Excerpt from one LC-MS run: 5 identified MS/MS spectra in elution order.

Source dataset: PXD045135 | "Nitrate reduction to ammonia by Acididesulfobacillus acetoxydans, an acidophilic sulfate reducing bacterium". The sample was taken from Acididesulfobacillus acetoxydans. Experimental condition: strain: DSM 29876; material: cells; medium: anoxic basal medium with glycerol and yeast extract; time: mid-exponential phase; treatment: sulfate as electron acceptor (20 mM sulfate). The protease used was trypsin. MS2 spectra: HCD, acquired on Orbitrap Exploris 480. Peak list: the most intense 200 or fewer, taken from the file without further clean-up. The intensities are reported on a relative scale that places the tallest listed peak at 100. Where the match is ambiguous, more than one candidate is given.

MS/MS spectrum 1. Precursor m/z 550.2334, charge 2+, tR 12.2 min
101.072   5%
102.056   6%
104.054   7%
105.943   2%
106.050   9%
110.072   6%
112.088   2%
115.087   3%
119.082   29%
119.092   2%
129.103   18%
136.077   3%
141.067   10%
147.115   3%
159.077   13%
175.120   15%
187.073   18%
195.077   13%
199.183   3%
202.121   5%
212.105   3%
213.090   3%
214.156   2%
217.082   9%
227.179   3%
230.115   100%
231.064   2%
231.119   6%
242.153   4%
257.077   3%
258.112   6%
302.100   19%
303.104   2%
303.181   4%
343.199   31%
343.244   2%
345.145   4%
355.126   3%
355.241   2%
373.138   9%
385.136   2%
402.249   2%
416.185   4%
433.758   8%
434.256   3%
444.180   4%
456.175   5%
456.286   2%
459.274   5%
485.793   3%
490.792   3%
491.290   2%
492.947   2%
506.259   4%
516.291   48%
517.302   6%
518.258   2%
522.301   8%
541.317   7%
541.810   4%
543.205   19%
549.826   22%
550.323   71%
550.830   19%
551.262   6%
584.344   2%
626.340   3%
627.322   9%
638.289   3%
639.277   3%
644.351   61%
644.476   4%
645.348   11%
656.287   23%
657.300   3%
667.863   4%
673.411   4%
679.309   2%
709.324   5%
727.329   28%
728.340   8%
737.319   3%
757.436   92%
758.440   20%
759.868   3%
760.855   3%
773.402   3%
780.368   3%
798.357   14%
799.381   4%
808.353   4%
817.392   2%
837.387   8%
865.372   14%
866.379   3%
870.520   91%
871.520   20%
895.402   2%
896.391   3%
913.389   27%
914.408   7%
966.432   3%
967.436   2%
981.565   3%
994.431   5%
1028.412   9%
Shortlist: {"ADDAALSAQES + a sodium ion in place of a proton (+21.982 Da) (site open)": "90%"}
Fragment annotation: 106.050: y1; 257.077: y2; 385.136: y3; 456.175: y4; 543.205: y5; 656.287: y6; 727.329: y7; 798.357: y8; 913.389: y9; 1028.412: y10; 187.073: b2; 302.100: b3; 373.138: b4; 444.180: b5; 994.431: b10; 638.289: y6-H2O; 709.324: y7-H2O; 780.368: y8-H2O; 355.126: b4-H2O; 159.077: a2; 345.145: a4; 258.112: int(DAA); 343.199: int(AALS); 101.072: imm(Q); 303.104: b3 M+1

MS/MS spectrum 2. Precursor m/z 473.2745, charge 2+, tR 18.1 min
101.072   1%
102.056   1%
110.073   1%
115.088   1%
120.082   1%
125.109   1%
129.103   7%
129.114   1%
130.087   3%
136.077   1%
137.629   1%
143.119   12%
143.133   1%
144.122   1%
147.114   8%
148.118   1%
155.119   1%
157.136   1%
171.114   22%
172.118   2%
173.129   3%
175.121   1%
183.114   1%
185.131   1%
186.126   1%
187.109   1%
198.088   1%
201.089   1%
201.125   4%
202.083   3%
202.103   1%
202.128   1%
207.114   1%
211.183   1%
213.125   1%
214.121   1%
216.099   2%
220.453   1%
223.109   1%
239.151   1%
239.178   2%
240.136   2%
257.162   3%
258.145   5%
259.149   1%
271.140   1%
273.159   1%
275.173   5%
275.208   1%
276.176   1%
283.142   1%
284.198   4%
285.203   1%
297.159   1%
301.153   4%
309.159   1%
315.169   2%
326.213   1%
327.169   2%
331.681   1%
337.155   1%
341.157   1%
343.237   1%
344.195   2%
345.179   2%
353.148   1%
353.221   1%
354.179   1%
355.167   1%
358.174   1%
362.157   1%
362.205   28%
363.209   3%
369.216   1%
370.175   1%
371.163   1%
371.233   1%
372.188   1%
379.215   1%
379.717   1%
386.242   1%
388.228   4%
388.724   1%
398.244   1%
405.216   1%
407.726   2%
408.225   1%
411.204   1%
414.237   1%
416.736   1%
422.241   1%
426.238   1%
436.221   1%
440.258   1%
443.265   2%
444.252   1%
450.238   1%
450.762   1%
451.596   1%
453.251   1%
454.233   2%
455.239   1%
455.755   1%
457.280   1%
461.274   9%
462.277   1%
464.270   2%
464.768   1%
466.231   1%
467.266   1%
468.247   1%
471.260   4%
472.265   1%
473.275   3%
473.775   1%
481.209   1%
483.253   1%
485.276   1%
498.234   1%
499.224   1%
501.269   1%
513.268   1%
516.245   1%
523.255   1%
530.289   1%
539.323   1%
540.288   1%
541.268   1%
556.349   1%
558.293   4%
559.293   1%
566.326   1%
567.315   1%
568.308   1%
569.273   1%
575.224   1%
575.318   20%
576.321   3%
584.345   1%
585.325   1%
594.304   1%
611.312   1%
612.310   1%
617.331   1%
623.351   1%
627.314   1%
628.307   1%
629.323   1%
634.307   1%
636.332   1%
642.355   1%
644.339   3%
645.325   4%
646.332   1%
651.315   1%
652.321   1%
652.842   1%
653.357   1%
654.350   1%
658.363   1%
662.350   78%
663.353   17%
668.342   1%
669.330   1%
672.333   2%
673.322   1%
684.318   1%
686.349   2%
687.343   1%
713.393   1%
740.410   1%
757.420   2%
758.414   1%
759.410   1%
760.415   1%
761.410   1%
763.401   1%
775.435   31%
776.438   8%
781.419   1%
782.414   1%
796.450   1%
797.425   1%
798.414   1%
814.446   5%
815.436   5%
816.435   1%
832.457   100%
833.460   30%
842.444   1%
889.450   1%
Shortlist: {"LGLSNVSQK": "99%"}
Fragment annotation: 147.114: y1; 275.173: y2; 362.205: y3; 461.274: y4; 575.318: y5; 662.350: y6; 331.681: y6 2+; 775.435: y7; 832.457: y8; 416.736: y8 2+; 171.114: b2; 284.198: b3; 371.233: b4; 485.276: b5; 584.345: b6; 129.103: y1-H2O; 130.087: y1-NH3; 257.162: y2-H2O; 258.145: y2-NH3; 344.195: y3-H2O; 345.179: y3-NH3; 443.265: y4-H2O; 444.252: y4-NH3; 558.293: y5-NH3; 644.339: y6-H2O; 645.325: y6-NH3; 757.420: y7-H2O; 758.414: y7-NH3; 379.215: y7-H2O 2+; 814.446: y8-H2O; 815.436: y8-NH3; 407.726: y8-H2O 2+; 353.221: b4-H2O; 467.266: b5-H2O; 468.247: b5-NH3; 567.315: b6-NH3; 654.350: b7-NH3; 781.419: b8-H2O; 782.414: b8-NH3; 143.119: a2; 343.237: a4; 457.280: a5; 556.349: a6; 464.270: parent-H2O 2+; 473.275: parent 2+; 173.129: int(LS-CO); 183.114: int(LS-H2O); 186.126: int(NV-CO); 187.109: int(VS); 198.088: int(SQ-H2O); 201.125: int(LS); 202.083: int(SN); 214.121: int(NV); 216.099: int(SQ); 283.142: int(SNV-H2O); 297.159: int(LSN-H2O); 301.153: int(SNV); 315.169: int(LSN); 372.188: int(GLSN); 414.237: int(LSNV); 101.072: imm(Q); 144.122: a2 M+1; 148.118: y1 M+1; 172.118: b2 M+1; 202.128: int(LS) M+1; 259.149: y2-NH3 M+1; 276.176: y2 M+1; 285.203: b3 M+1; 363.209: y3 M+1; 379.717: y7-H2O 2+ M+1; 408.225: y8-H2O 2+ M+1; 462.277: y4 M+1; 464.768: parent-H2O 2+ M+1; 473.775: parent 2+ M+1; 559.293: y5-NH3 M+1; 576.321: y5 M+1; 646.332: y6-NH3 M+1; 663.353: y6 M+1; 759.410: y7-NH3 M+1; 776.438: y7 M+1; 816.435: y8-NH3 M+1; 833.460: y8 M+1

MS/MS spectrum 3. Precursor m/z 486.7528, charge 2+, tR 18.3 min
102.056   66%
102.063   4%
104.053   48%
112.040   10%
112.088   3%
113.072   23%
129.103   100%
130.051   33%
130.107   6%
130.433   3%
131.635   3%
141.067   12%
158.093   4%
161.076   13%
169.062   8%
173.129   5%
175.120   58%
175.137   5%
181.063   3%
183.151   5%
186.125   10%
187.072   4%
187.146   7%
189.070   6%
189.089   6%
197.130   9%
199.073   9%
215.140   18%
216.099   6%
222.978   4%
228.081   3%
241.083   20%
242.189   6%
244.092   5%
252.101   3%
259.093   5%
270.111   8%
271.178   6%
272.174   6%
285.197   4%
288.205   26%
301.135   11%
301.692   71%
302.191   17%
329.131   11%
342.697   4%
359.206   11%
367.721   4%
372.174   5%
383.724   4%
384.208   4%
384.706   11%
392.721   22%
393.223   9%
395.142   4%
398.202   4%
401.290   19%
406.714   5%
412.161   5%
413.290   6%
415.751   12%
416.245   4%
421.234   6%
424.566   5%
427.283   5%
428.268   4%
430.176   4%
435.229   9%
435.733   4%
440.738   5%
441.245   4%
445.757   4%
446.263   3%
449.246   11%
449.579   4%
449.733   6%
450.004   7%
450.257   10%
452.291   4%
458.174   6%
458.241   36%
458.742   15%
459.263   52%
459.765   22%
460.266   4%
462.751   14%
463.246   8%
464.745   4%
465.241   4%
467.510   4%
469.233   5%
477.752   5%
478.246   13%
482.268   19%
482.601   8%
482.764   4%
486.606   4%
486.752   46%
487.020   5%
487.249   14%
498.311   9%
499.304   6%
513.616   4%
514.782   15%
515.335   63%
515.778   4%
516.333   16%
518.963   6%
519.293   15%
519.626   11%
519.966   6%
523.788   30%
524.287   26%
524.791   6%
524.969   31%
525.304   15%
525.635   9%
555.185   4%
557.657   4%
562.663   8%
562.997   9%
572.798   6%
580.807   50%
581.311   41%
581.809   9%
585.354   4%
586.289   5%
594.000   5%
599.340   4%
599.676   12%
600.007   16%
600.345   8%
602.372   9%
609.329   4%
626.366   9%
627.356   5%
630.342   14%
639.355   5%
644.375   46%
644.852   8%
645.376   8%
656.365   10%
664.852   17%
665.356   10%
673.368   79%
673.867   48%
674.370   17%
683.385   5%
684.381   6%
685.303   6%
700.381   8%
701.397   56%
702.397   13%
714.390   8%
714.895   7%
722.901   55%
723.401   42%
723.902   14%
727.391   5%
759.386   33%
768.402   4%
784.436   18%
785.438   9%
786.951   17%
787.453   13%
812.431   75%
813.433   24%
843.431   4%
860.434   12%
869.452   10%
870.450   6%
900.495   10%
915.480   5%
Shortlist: {"GMT(-18.01)GENLLR": "90%"}
Fragment annotation: 175.120: y1; 288.205: y2; 401.290: y3; 515.335: y4; 644.375: y5; 701.397: y6; 784.436: y7; 392.721: y7 2+; 915.480: y8; 458.241: y8 2+; 189.070: b2; 329.131: b4; 458.174: b5; 685.303: b7; 158.093: y1-NH3; 271.178: y2-NH3; 498.311: y4-NH3; 626.366: y5-H2O; 627.356: y5-NH3; 683.385: y6-H2O; 684.381: y6-NH3; 384.208: y7-NH3 2+; 449.733: y8-NH3 2+; 555.185: b6-NH3; 161.076: a2; 301.135: a4; 430.176: a5; 477.752: parent-H2O 2+; 478.246: parent-NH3 2+; 486.752: parent 2+; 252.101: int(T(-18.01)GE-H2O); 270.111: int(T(-18.01)GE); 102.056: imm(E); 104.053: imm(M); 112.088: imm(R-NH3); 393.223: y7 2+ M+1; 458.742: y8 2+ M+1; 645.376: y5 M+1; 702.397: y6 M+1; 785.438: y7 M+1

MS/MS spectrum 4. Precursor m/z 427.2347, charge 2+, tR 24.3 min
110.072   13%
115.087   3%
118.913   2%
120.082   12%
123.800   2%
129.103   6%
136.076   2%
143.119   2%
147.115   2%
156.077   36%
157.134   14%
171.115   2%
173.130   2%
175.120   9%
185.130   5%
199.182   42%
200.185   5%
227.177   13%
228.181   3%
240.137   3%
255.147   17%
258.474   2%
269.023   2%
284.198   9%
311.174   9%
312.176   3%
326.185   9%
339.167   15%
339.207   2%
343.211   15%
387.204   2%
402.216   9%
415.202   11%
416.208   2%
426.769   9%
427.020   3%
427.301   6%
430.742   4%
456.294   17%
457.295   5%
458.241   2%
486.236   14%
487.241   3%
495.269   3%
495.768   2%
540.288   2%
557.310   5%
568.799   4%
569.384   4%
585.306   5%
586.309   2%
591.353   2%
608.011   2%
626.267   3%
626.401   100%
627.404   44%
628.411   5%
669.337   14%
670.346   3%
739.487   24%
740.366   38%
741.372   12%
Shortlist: {"IAD(-18.01)GIFVH": "85%", "something unlisted": "15%"}
Fragment annotation: 156.077: y1; 255.147: y2; 402.216: y3; 669.337: y6; 740.366: y7; 185.130: b2; 339.167: b4; 157.134: a2; 311.174: a4; 415.202: int(D(-18.01)GIF); 110.072: imm(H); 120.082: imm(F); 312.176: a4 M+1; 416.208: int(D(-18.01)GIF) M+1; 670.346: y6 M+1; 741.372: y7 M+1

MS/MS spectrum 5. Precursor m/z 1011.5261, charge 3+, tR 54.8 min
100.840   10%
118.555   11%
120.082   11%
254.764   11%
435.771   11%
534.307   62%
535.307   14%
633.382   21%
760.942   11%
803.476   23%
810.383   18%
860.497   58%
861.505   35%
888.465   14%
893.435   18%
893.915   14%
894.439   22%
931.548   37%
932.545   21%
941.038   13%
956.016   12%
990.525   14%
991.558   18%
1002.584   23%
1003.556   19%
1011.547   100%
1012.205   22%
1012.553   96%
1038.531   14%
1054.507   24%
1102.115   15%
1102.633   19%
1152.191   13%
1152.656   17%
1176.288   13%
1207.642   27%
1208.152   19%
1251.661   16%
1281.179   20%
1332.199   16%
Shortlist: {"KTSFQAM(+15.99)PFPVFMQELMAAGGLVPYVR at M+1": "85%", "something unlisted": "15%"}
Fragment annotation: 534.307: y4; 633.382: y5; 803.476: y7; 860.497: y8; 931.548: y9; 1002.584: y10; 810.383: b7; 1054.507: b9; 893.435: b15 2+; 120.082: imm(F); 535.307: y4 M+1; 861.505: y8 M+1; 932.545: y9 M+1